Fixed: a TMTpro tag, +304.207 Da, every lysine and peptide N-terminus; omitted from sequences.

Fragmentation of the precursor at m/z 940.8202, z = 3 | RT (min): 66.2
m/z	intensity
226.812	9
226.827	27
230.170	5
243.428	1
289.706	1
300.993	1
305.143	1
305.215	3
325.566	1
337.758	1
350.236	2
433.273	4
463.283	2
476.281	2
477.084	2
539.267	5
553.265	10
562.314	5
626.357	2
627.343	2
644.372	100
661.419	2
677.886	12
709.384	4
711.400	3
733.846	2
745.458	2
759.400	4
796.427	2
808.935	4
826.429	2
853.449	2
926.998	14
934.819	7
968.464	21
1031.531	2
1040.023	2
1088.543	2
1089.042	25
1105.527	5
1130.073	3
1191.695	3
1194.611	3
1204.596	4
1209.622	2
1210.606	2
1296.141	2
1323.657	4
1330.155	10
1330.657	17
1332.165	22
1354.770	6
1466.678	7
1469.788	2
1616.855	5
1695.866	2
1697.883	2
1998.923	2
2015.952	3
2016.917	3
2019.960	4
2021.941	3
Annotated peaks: cleaved tag (305.215) | b1 (433.273) | y4 (476.281) | b7 2+ (553.265) | b2 (562.314) | y6-H2O (626.357) | y6-NH3 (627.343) | y6 (644.372) | y9 2+ (677.886) | b3 (709.384) | int(DYK) (711.400) | b10 2+ (733.846) | y7 (759.400) | y11 2+ (808.935) | int(DYKD) (826.429) | y13 2+ (926.998) | precursor-H2O 3+ (934.819) | b6 (968.464) | b12 2+ (1031.531) | b13 2+ (1089.042) | b7 (1105.527) | y17 2+ (1130.073) | y8 (1191.695) | b8 (1204.596) | b18 2+ (1323.657) | y9 (1354.770) | b10 (1466.678) | y10 (1469.788) | y11 (1616.855)
Leading candidate: QEFSGDHVFDYKDPASLTR (99%)
Error: +0.4 ppm
Species: Bdellovibrio bacteriovorus
Precursor neutral mass: 2819.439 Da

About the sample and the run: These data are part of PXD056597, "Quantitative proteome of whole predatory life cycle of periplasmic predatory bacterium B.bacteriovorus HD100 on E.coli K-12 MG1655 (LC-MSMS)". Biological source: Bdellovibrio bacteriovorus HD100. The peptides result from digestion with trypsin. Instrument | Orbitrap Fusion Lumos.